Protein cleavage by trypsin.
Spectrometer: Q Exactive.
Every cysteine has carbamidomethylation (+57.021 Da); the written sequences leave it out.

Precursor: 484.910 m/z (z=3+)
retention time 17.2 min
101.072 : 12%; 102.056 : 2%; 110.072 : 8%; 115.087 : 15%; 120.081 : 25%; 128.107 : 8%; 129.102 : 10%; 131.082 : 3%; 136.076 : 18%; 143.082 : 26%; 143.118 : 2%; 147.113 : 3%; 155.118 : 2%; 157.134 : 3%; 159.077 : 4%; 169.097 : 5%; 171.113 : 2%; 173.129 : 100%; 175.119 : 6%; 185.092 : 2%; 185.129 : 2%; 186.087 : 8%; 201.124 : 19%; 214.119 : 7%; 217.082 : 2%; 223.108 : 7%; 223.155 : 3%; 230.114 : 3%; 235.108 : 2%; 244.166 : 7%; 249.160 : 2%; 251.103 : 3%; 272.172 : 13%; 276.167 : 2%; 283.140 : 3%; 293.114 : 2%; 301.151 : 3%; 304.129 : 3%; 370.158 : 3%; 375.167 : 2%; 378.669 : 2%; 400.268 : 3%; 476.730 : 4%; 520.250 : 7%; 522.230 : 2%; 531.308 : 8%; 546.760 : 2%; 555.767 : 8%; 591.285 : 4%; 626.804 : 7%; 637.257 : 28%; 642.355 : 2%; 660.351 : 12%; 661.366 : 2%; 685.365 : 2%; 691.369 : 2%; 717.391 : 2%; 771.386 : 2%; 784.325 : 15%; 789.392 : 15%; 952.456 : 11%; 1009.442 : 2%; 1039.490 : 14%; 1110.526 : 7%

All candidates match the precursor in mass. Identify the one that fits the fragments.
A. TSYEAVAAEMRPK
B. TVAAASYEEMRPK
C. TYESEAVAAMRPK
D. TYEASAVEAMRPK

Choice B, TVAAASYEEMRPK.

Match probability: 0.99
Explained peaks:
m/z 102.056: imm(E)
m/z 115.087: AA-CO internal
m/z 129.102: y1-H2O
m/z 131.082: AS-CO internal
m/z 136.076: imm(Y)
m/z 143.082: AA internal
m/z 143.118: VA-CO internal
m/z 147.113: y1
m/z 159.077: AS internal
m/z 171.113: VA internal
m/z 173.129: a2
m/z 201.124: b2
m/z 214.119: AAA internal
m/z 223.108: SY-CO internal
m/z 230.114: AAS internal
m/z 244.166: y2
m/z 251.103: SY internal
m/z 293.114: YE internal
m/z 301.151: AAAS internal
m/z 400.268: y3
m/z 476.730: y7++
m/z 520.250: y8++
m/z 531.308: y4
m/z 546.760: y9-H2O++
m/z 555.767: y9++
m/z 591.285: y10++
m/z 626.804: y11++
m/z 660.351: y5
m/z 771.386: y6-H2O
m/z 789.392: y6
m/z 952.456: y7
m/z 1039.490: y8
m/z 1110.526: y9